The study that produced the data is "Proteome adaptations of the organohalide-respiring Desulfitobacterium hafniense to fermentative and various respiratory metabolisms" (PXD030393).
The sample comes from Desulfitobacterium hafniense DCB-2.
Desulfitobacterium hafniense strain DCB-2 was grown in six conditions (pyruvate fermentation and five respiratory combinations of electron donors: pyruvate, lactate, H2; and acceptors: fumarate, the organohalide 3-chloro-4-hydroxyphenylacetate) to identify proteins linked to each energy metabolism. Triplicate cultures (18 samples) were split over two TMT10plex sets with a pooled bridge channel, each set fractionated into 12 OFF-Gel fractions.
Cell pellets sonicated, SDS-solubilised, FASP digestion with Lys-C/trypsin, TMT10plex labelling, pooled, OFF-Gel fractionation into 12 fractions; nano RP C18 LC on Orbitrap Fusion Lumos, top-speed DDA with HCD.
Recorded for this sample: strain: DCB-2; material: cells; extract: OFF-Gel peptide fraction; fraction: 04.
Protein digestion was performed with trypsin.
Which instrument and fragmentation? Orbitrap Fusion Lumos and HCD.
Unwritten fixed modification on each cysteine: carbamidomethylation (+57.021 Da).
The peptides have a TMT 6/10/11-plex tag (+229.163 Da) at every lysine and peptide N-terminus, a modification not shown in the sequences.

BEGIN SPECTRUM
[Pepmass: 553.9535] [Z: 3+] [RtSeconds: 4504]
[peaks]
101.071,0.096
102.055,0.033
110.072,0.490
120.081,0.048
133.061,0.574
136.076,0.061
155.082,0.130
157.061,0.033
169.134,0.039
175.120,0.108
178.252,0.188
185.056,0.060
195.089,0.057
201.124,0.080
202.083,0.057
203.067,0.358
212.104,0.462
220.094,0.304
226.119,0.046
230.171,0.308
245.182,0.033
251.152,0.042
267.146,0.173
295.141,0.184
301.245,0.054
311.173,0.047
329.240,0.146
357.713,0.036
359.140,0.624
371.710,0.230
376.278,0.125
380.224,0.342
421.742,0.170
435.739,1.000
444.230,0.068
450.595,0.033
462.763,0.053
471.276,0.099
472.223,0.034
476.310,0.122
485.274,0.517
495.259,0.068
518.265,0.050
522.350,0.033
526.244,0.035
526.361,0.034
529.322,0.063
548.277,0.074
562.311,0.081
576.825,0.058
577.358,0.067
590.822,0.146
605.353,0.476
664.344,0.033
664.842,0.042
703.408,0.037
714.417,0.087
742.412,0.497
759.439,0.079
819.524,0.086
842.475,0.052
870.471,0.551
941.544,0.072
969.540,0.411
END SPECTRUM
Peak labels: imm Q at 101.071 | imm E at 102.055 | imm H at 110.072 | imm F at 120.081 | y1 at 133.061 | int PG at 155.082 | int IS at 201.124 | y2-H2O at 202.083 | y2-NH3 at 203.067 | int PGG at 212.104 | y2 at 220.094 | intact tag at 230.171 | a1 at 301.245 | int VPGG at 311.173 | b1 at 329.240 | int PGGM[Oxidation] at 359.140 | b4++ at 371.710 | b5++ at 435.739 | int PGGM[Oxidation]I at 472.223 | b2 at 476.310 | b6++ at 485.274 | parent-NH3+++ at 548.277 | b8++ at 562.311 | a3 at 577.358 | b9++ at 590.822 | b3 at 605.353 | b10++ at 664.344 | b10++ isotope at 664.842 | a4 at 714.417 | b4 at 742.412 | a5 at 842.475 | b5 at 870.471 | a6 at 941.544 | b6 at 969.540
Rank 1: VFEHQVPGGM[Oxidation]ISN
How sure: 0.98
PTMs: oxidation on M10; Formula: C70[13C]4H115N18[15N]O22S; Calculated mass: 1658.8289 Da; Intensity explained: 77%; Bonds covered: 11 of 12; Source protein: Acetyl-CoA carboxylase, biotin carboxyl carrier protein (Dhaf_3508, B8FQ65); Taxon: Desulfitobacterium hafniense; Residues the ladder does not order: P7-G8